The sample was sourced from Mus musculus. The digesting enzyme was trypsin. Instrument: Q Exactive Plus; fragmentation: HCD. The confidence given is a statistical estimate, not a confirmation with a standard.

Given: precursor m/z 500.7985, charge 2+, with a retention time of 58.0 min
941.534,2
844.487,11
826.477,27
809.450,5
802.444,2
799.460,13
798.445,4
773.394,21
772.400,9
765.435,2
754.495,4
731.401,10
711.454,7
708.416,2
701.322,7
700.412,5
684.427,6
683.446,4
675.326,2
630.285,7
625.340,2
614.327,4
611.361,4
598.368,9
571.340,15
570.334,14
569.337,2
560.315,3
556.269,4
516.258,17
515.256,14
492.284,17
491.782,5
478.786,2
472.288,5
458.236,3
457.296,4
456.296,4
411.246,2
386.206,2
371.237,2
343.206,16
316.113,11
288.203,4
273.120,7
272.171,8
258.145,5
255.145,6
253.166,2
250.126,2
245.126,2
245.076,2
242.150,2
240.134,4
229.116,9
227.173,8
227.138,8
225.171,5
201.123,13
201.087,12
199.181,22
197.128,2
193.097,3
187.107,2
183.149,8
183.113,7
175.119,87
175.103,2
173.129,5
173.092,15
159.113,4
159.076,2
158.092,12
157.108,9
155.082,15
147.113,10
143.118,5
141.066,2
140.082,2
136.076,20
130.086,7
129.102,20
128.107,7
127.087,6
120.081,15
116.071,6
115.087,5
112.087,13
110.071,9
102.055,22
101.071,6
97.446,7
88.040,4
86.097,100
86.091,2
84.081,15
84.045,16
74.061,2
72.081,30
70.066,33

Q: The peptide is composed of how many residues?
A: Its length is 9 residues.

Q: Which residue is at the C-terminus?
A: R = arginine.

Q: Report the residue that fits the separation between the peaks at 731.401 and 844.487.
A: The difference is 113.086, which corresponds to leucine or isoleucine (L/I), residue mass 113.084.

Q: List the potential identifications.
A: RLTGGLLDR, high

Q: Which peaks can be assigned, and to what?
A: 175.119: y1 +R; 731.401: y7; 844.487: y8 +L; 371.237: b3 +RLT; 598.368: b6 +GGL; 711.454: b7 +L; 826.477: b8 +D; 157.108: y1-H2O; 158.092: y1-NH3; 273.120: y2-NH3; 386.206: y3-NH3; 253.166: b2-NH3; 809.450: b8-NH3; 492.284: p-NH3++; 74.061: imm(T); 86.097: imm(L/I); 88.040: imm(D); 112.087: imm(R-NH3)

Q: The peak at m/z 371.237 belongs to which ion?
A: The signal at m/z 371.237 corresponds to b3, namely the first 3 residues (RLT), charge 1+.

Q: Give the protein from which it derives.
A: Ankyrin-3 (Ank3, G5E8K5), residues 1801 to 1809.

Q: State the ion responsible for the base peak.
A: The ion observed at m/z 86.097 is imm(L/I). It represents the immonium ion of leucine or isoleucine.